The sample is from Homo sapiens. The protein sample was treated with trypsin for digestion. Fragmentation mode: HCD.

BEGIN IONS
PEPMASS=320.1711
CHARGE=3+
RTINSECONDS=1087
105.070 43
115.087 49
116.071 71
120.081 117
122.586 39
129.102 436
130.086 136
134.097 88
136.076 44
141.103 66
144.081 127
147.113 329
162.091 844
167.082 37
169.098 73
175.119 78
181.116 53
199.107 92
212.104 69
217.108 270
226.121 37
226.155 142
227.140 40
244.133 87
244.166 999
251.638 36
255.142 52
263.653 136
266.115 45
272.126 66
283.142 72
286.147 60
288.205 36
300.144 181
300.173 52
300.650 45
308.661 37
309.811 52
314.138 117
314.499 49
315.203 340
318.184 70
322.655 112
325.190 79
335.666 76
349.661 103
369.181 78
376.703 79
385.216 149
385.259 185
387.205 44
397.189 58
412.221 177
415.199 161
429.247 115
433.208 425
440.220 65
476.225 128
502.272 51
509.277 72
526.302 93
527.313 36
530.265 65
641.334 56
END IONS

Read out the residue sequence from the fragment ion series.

The precursor's neutral mass is 957.491 Da, given m/z 320.1711 and charge 3+.

Beginning at water plus a proton (19.018), read the y ions from the C-terminus:
y1 147.113: +128.095 = K
y2 244.166: +97.053 = P
y3 315.203: +71.037 = A
y4 429.247: +114.044 = N
y5 526.302: +97.055 = P
y6 641.334: +115.032 = D
Interval from the last y ion to the full peptide (MH+): 317.16 = unidentified residues

b series, read from the N-terminus, beginning at a proton (1.007):
b ion 318.184: +317.177 = unidentified residues
b ion 433.208: +115.024 = D
b ion 530.265: +97.057 = P

Result: <gap 317.177>DPNAPK, incomplete where a mass is shown.

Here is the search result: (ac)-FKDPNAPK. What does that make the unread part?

317.177: (ac)-FK, 317.174 by calculation
Its calculated mass is 957.492 Da, and the precursor gives 957.491.

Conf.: confident, 99%
Labelled peaks: [(147.113, "y1"), (244.166, "y2"), (122.586, "y2(2+)"), (315.203, "y3"), (429.247, "y4"), (526.302, "y5"), (263.653, "y5(2+)"), (641.334, "y6"), (385.216, "y7(2+)"), (318.184, "b2"), (433.208, "b3"), (217.108, "b3(2+)"), (530.265, "b4"), (322.655, "b5(2+)"), (129.102, "y1-H2O"), (130.086, "y1-NH3"), (226.155, "y2-H2O"), (227.140, "y2-NH3"), (412.221, "y4-NH3"), (509.277, "y5-NH3"), (255.142, "y5-NH3(2+)"), (376.703, "y7-NH3(2+)"), (300.173, "b2-H2O"), (415.199, "b3-H2O"), (314.138, "b5-NH3(2+)"), (349.661, "b6-NH3(2+)"), (162.091, "a1"), (314.499, "precursor-NH3(3+)"), (141.103, "internal-AP-CO"), (169.098, "internal-AP"), (212.104, "internal-PN"), (283.142, "internal-PNA"), (120.081, "imm F")]